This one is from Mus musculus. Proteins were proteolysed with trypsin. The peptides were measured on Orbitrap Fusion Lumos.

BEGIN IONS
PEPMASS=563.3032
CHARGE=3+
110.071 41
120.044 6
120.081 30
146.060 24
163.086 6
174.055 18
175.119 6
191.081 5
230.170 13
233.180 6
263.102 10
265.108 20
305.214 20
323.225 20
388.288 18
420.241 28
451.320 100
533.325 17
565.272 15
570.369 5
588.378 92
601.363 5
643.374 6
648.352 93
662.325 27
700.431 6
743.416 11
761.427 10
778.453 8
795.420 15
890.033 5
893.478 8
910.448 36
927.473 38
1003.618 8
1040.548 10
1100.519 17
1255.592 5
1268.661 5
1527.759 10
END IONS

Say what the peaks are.
110.071 → imm. H
120.081 → imm. F
263.102 → internal DF
305.214 → intact tag
420.241 → b1
451.320 → y1
533.325 → b2
570.369 → y2-H2O
588.378 → y2
648.352 → b3
761.427 → y3-NH3
778.453 → y3
795.420 → b4
893.478 → y4
910.448 → b5
1040.548 → y5
1100.519 → b6
1268.661 → y7

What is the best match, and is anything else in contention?
(+304.21)-DLDFDW(+3.99)HK(+304.21)
ID confidence: 90%